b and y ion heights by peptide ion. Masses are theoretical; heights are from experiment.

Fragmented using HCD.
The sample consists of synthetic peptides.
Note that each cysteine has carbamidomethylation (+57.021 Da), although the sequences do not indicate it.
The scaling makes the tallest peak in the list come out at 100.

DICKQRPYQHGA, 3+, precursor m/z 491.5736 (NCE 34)
* (147.0764,16) <y2>
* (229.1183,9) <b2>
* (284.1353,24) <y3>
* (336.6586,1) <y6^2+>
* (389.1489,2) <b3>
* (401.2054,4) <b6^2+>
* (412.1939,2) <y4>
* (414.7092,4) <y7^2+>
* (478.7385,14) <y8^2+>
* (531.2635,3) <b8^2+>
* (542.7859,30) <y9^2+>
* (595.2928,19) <b9^2+>
* (622.8013,100) <y10^2+>
* (663.8222,7) <b10^2+>
* (672.3100,9) <y6>
* (679.3433,3) <y11^2+>
* (828.4111,2) <y7>
* (956.4697,4) <y8>
* (1189.5782,1) <b9>

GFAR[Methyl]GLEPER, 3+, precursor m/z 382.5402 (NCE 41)
* (175.1190,100) <y1>
* (201.1108,7) <y3^2+>
* (205.0972,6) <b2>
* (276.1343,3) <b3>
* (304.1616,28) <y2>
* (401.2143,74) <y3>
* (446.2510,8) <b4>
* (471.2618,10) <y8^2+>
* (503.2725,8) <b5>
* (530.2569,4) <y4>
* (700.3624,16) <y6>

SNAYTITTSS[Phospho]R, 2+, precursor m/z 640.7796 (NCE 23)
* (175.1190,6) <y1>
* (202.0822,58) <b2>
* (273.1194,73) <b3>
* (429.1494,7) <y3>
* (436.1827,27) <b4>
* (530.1970,20) <y4>
* (537.2303,17) <b5>
* (540.2421,7) <y9^2+>
* (631.2447,79) <y5>
* (650.3144,9) <b6>
* (744.3287,46) <y6>
* (751.3621,7) <b7>
* (845.3765,100) <y7>
* (939.4418,6) <b9>
* (1008.4398,51) <y8>
* (1079.4769,33) <y9>

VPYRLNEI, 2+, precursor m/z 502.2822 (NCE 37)
* (132.1019,20) <y1>
* (197.1284,17) <b2>
* (452.7480,20) <y7^2+>
* (516.2929,4) <b4>
* (629.3770,4) <b5>
* (743.4199,7) <b6>
* (807.4359,79) <y6>
* (872.4625,6) <b7>
* (904.4887,100) <y7>